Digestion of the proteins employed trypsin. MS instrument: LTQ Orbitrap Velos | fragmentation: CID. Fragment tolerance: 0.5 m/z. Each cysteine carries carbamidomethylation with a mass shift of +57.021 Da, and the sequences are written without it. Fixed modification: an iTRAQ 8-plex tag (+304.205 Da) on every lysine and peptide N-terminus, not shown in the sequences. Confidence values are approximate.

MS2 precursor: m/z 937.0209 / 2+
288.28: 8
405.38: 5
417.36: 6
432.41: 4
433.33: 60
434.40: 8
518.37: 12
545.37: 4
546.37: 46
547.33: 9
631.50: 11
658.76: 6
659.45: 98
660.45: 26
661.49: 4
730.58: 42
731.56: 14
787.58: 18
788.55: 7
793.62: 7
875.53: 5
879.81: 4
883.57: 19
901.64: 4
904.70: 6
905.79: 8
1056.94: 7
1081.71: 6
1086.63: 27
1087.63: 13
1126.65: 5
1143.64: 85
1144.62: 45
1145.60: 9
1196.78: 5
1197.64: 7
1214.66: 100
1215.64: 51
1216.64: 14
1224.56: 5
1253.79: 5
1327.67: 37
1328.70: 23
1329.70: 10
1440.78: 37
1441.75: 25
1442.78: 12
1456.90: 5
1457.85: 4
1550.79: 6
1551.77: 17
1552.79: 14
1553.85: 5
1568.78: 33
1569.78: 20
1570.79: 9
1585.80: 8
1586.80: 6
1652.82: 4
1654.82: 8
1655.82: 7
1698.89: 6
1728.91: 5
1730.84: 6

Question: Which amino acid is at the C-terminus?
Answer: Arginine, R.

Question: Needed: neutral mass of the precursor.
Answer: 1872.027 Da, calculated as (m/z − 1.00728) × 2.

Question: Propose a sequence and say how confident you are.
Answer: QLLAGPNTDLEELR
Match probability: 0.99
Not ruled out: none

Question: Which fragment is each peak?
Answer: 288.28 -> y2; 405.38 -> a1; 417.36 -> y3; 433.33 -> b1; 434.40 -> b1 iso1; 518.37 -> a2; 546.37 -> y4 or b2; 631.50 -> a3; 659.45 -> y5 or b3; 730.58 -> b4; 731.56 -> b4 iso1; 787.58 -> b5; 788.55 -> b5 iso1; 875.53 -> y7; 1081.71 -> b8-H2O; 1086.63 -> y9; 1087.63 -> y9 iso1; 1126.65 -> y10-NH3; 1143.64 -> y10; 1144.62 -> y10 iso1; 1214.66 -> y11; 1215.64 -> y11 iso1; 1327.67 -> y12; 1328.70 -> y12 iso1; 1440.78 -> y13; 1441.75 -> y13 iso1; 1456.90 -> b11; 1457.85 -> b11 iso1; 1585.80 -> b12; 1586.80 -> b12 iso1; 1698.89 -> b13